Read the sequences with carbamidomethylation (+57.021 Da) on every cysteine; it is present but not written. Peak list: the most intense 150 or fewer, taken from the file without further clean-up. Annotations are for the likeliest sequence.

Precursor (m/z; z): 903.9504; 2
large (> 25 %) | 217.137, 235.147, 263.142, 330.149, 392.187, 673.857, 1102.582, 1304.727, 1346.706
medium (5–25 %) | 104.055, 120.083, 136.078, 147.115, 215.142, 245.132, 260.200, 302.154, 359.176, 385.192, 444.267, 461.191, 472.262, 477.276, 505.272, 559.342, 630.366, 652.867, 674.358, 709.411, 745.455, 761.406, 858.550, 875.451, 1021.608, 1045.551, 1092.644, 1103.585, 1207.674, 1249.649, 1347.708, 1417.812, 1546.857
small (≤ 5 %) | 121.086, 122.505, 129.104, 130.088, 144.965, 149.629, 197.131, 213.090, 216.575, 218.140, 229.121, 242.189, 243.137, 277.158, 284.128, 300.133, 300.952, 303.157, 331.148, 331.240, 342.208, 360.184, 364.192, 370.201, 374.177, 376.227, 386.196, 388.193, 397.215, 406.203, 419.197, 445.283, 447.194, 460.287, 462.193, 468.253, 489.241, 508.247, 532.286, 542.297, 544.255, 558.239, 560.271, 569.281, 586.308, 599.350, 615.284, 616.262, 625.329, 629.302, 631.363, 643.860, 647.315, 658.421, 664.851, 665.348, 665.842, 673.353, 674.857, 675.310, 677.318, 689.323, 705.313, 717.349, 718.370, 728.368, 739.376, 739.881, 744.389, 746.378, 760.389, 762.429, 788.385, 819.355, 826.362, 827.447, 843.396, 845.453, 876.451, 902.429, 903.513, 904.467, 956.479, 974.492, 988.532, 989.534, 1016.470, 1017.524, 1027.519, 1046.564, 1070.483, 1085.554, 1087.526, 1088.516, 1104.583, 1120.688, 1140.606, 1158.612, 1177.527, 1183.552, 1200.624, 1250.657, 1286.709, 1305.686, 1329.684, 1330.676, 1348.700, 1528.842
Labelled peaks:
104.06,imm. M
120.08,imm. F
121.09,imm. F iso1
129.10,y1-H2O
130.09,y1-NH3
147.12,y1
242.19,y2-H2O
260.20,y2
300.13,internal-ANN
302.15,a3
303.16,a3 iso1
330.15,b3
331.24,y3
359.18,internal-INM
445.28,y4
461.19,b4
462.19,b4 iso1
472.26,internal-PFGGI
542.30,y5-NH3
586.31,internal-PFGGIN
625.33,y12^2
630.37,y6
665.35,y13-NH3^2
673.86,y13^2
674.36,y13^2 iso1
674.86,y13^2 iso2
677.32,a6
705.31,b6
739.38,y14^2
739.88,y14^2 iso1
761.41,y7
819.36,b8
875.45,y8
876.45,y8 iso1
988.53,y9
989.53,y9 iso1
1045.55,y10
1085.55,y11-NH3
1102.58,y11
1103.59,y11 iso1
1104.58,y11 iso2
1177.53,b11
1249.65,y12
1250.66,y12 iso1
1329.68,y13-NH3
1330.68,y13-NH3 iso1
1346.71,y13
1347.71,y13 iso1
1348.70,y13 iso2
Ranking:
1. [-17.0265]-QAFMPFGGINMANNALK [0.99]
Calculated mass: 1805.8593 Da
Error: +14.9 ppm
Share of listed intensity explained: 35%
Backbone bonds with an ion: 13 of 16
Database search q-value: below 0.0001
Protein: Formate acetyltransferase (pflB, A0A2R8A076)
Species: Carnobacterium divergens
Measured neutral mass: 1805.886 Da

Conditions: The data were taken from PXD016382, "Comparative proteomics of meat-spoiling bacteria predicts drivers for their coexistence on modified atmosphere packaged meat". Experimental condition: material: bacterial cells; medium: meat simulation medium; time: exponential growth phase. The peptides come from proteins digested with trypsin. Fragmentation was carried out by HCD, with Q Exactive HF-X as the instrument.